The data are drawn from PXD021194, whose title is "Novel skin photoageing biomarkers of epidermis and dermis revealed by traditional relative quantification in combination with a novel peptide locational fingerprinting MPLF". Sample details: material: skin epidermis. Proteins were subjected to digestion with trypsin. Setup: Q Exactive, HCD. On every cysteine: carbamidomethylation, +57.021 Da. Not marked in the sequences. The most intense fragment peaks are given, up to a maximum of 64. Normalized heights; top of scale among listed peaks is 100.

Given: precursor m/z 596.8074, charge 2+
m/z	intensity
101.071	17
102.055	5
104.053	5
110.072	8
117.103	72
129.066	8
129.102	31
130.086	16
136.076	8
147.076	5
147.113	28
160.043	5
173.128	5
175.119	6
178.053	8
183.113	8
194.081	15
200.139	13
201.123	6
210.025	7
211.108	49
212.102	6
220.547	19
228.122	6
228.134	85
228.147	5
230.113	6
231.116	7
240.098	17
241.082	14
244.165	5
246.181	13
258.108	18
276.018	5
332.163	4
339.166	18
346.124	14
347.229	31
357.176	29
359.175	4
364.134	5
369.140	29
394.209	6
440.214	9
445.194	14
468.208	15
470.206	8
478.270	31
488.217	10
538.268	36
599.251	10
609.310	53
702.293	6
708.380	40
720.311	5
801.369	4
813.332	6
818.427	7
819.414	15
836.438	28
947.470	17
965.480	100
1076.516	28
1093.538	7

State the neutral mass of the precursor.
Computed: 1191.600 Da. Method: (m/z − 1.00728) × 2.

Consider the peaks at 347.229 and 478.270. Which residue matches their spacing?
The separation is 131.041, consistent with methionine (M) at residue mass 131.040.

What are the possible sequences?
VQEQVMMTVK
Estimated confidence: 0.99

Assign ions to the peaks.
101.071 (imm. Q); 102.055 (imm. E); 104.053 (imm. M); 129.102 (y1-H2O); 130.086 (y1-NH3); 147.113 (y1); 173.128 (internal TV-CO); 183.113 (internal TV-H2O); 200.139 (a2); 201.123 (internal TV); 211.108 (b2-NH3); 228.134 (b2); 230.113 (internal QE-CO); 231.116 (internal VM); 240.098 (internal QE-H2O); 246.181 (y2); 258.108 (internal QE); 332.163 (internal MTV); 339.166 (b3-H2O); 346.124 (internal MMT-H2O); 347.229 (y3); 357.176 (b3); 359.175 (internal QVM); 364.134 (internal MMT); 468.208 (b4-NH3); 478.270 (y4); 488.217 (internal EQVM); 538.268 (y9-H2O++); 609.310 (y5); 708.380 (y6); 818.427 (y7-H2O); 819.414 (y7-NH3); 836.438 (y7); 947.470 (y8-H2O); 965.480 (y8); 1076.516 (y9-NH3); 1093.538 (y9)

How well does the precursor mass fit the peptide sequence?
The computed m/z is 596.8069; the error is therefore +0.9 ppm.

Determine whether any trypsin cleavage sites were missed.
None present.